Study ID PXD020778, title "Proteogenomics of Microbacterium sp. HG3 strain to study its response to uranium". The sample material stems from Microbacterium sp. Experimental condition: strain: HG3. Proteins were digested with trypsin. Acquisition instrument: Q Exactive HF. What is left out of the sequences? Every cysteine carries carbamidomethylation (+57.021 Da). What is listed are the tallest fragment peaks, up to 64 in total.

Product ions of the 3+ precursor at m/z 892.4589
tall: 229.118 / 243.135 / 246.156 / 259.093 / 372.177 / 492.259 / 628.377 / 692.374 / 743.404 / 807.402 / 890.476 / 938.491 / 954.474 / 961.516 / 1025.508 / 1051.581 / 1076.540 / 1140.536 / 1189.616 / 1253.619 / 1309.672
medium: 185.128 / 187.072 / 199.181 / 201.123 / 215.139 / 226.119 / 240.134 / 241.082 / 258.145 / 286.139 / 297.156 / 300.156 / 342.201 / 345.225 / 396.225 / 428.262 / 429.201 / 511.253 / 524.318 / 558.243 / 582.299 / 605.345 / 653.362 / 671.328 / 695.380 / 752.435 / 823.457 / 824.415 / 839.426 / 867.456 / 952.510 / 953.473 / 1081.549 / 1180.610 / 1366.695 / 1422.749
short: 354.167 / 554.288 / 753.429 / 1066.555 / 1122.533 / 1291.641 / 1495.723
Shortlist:
1. VEKPQAVDALEEIIDAFDSIM(+15.99)VAR	0.99
Mods: oxidation on M21; Precursor mass error: +0.9 ppm; Cleavages seen: 18 of 23; Precursor neutral mass: 2674.355 Da
Fragment assignments: 185.128 int(AL), 187.072 int(DA), 201.123 a2, 215.139 int(LE-CO), 226.119 int(PQ), 229.118 b2, 240.134 int(EK-H2O), 241.082 int(EE-H2O), 243.135 int(LE), 246.156 y2, 258.145 int(EK), 259.093 int(EE), 286.139 int(AVD), 297.156 int(PQA), 300.156 int(DAL), 342.201 int(IID), 345.225 y3, 354.167 int(LEE-H2O), 372.177 int(LEE), 396.225 int(PQAV), 428.262 y4-CH4SO, 429.201 int(DALE), 492.259 y4, 511.253 int(PQAVD), 582.299 b11-NH3++, 605.345 y5, 628.377 y6-CH4SO, 653.362 b6, 692.374 y6, 743.404 y7-CH4SO, 752.435 b7, 807.402 y7, 867.456 b8, 890.476 y8-CH4SO, 938.491 b9, 953.473 y17-H2O++, 954.474 y8, 961.516 y9-CH4SO, 1025.508 y9, 1051.581 b10, 1076.540 y10-CH4SO, 1122.533 y10-H2O, 1140.536 y10, 1180.610 b11, 1189.616 y11-CH4SO, 1253.619 y11, 1291.641 b12-H2O, 1309.672 b12, 1366.695 y12, 1422.749 b13